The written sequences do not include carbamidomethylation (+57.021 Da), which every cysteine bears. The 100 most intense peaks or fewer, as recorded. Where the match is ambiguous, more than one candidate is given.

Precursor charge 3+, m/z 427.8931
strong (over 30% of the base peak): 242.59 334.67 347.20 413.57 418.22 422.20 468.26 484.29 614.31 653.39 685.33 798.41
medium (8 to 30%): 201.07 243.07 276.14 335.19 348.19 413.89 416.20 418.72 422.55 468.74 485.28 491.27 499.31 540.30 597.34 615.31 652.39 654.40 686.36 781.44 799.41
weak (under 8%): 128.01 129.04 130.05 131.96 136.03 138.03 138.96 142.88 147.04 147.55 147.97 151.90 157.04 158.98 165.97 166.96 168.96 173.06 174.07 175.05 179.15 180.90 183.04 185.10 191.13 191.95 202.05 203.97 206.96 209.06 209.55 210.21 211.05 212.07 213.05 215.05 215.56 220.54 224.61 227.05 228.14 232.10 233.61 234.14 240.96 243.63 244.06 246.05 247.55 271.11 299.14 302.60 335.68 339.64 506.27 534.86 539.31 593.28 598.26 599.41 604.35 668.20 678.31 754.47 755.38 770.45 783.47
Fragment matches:
  175.05 y(1) +R
  276.14 y(2) +T
  347.20 y(3) +A
  484.29 y(4) +H
  242.59 y(4)^2
  597.34 y(5) +L
  334.67 y(6)^2 +A
  506.27 y(9)^2 +VED
  271.11 b(2) +(+43.01)-AR
  499.31 b(4) +VE
  614.31 b(5) +D
  685.33 b(6) +A
  798.41 b(7) +L
  468.26 b(8)^2 +H
  781.44 b(7)-17
  422.20 precursor-18^3
  485.28 y(4) 13C
  598.26 y(5) 13C
  615.31 b(5) 13C
  686.36 b(6) 13C
  799.41 b(7) 13C
ID: (+43.01)-ARVEDALHATR
Assignment confidence: toss-up
Not ruled out: none in contention

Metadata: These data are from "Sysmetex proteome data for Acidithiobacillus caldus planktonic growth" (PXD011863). The material is from Acidithiobacillus caldus. Experimental condition: material: planktonic cells. The protease here was trypsin. Source instrument: LTQ Orbitrap Elite. Fragment masses are of low resolution, good to about 0.5 m/z.